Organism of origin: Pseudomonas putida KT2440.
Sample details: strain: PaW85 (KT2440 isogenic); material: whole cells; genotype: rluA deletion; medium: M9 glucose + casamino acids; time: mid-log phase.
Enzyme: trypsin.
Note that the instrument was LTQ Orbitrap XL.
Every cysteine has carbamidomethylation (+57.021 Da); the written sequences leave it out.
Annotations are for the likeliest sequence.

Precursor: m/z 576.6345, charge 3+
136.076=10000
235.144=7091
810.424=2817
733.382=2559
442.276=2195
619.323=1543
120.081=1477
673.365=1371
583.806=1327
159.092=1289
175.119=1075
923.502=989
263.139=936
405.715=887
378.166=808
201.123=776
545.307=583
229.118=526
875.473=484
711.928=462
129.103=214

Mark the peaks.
{"175.119": "y1+", "545.307": "y5+", "673.365": "y6+", "810.424": "y7+", "405.715": "y7++", "923.502": "y8+", "583.806": "y10++", "619.323": "y11++", "733.382": "y13++", "263.139": "b2+", "378.166": "b3+", "235.144": "a2+", "201.123": "internal DL-CO", "229.118": "internal DL", "136.076": "immonium Y", "159.092": "immonium W"}

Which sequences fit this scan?
1. YVDLAGWLHQAVAER, 99%

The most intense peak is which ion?
The peak at m/z 136.076 comes from immonium Y, that is, the immonium ion of tyrosine.

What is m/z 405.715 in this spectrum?
mz=405.715; ion=y7++; description=the last 7 residues (HQAVAER), charge 2+

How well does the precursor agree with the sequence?
m/z calculated: 576.6336. Resulting error: +1.5 ppm.

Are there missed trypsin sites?
Zero.